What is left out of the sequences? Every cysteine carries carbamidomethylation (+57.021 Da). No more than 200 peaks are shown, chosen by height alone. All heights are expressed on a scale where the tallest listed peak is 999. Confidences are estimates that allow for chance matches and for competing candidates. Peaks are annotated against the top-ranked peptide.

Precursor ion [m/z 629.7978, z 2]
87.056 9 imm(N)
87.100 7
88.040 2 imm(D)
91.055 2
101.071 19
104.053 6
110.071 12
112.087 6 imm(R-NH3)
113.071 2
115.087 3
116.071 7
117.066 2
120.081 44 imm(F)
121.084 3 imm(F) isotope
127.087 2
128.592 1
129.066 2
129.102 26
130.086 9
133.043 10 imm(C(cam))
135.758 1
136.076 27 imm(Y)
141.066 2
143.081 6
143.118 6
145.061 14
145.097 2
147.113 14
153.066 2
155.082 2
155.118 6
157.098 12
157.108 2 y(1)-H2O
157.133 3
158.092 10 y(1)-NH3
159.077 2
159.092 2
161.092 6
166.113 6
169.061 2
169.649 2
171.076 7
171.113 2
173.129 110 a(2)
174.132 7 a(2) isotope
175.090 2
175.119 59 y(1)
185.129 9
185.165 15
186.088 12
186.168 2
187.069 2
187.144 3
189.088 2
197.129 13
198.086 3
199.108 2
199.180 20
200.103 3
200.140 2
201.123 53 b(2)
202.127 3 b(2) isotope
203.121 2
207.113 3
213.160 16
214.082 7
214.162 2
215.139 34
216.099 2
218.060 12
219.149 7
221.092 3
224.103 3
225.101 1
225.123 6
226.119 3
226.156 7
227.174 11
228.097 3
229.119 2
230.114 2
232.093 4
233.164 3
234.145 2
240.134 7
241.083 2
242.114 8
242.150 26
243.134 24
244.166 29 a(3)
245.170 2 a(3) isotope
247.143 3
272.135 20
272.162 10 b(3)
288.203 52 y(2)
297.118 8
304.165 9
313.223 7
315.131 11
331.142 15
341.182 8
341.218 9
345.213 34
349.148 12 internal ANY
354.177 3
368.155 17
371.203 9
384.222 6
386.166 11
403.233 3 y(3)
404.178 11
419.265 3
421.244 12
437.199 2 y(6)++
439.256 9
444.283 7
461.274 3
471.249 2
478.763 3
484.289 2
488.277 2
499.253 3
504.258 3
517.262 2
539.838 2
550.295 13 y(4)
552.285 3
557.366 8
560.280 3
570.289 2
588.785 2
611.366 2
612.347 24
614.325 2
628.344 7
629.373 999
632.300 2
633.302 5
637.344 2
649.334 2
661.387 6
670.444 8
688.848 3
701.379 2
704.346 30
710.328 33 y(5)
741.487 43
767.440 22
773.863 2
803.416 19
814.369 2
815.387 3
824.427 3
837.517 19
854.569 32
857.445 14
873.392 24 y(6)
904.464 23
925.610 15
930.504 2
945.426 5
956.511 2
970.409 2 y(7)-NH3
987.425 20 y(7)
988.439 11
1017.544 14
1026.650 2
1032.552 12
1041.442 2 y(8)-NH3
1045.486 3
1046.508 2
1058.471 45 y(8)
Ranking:
1. SLANYCFDLR, very strong, 99%
Modifications: only the fixed ones; Formula: C55H83N15O17S; Theoretical neutral mass: 1257.5812 Da; Mass error: -0.1 ppm; Share of listed intensity explained: 22%; Bonds covered: 8 of 9; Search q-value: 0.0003; Source protein: Replication factor C subunit 1 (NEMVEDRAFT_v1g132328, A7SUL3); Protein positions: 398-407; Precursor neutral mass: 1257.581 Da

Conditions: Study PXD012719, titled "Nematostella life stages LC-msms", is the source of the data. This one is from Nematostella vectensis. The proteins had been digested by trypsin. These spectra were measured on Q Exactive. Peaks come from MaxQuant's processed lists, in which most multiply charged fragments are given as 1+.